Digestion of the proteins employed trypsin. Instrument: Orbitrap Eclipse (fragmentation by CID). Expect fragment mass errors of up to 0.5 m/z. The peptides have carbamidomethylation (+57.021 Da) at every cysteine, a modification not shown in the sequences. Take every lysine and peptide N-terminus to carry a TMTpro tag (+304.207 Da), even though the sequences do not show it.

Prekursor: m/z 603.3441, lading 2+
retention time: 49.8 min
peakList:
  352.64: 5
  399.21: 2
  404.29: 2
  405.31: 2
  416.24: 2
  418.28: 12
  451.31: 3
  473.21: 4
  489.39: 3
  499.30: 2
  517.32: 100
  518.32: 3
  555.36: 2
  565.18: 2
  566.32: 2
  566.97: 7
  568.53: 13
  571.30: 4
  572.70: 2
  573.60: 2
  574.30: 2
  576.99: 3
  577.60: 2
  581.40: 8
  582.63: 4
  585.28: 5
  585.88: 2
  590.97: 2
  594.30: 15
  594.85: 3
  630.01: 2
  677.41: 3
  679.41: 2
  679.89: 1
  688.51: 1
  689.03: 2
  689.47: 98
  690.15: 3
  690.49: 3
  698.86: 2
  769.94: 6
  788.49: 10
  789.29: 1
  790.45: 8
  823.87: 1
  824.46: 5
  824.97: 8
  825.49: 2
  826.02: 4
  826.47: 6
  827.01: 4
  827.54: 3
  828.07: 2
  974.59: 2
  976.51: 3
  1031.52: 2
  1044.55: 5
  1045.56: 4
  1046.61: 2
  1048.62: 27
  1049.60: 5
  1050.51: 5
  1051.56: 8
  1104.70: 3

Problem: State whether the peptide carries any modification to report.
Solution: No modifications to list.

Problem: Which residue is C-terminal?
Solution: That is arginine (R).

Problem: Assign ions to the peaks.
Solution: 517.32 = y5 or b2, 689.47 = y7 or b4, 594.30 = p-H2O²⁺, 418.28 = b1, 788.49 = y8, 790.45 = b5, 489.39 = a2, 974.59 = b7, 416.24 = y4, 399.21 = y4-NH3, 789.29 = y8 iso1

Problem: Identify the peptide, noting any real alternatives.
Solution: LVGDTPSGR
Estimated probability: 99%

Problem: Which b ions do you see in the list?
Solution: b1, b5 and b7.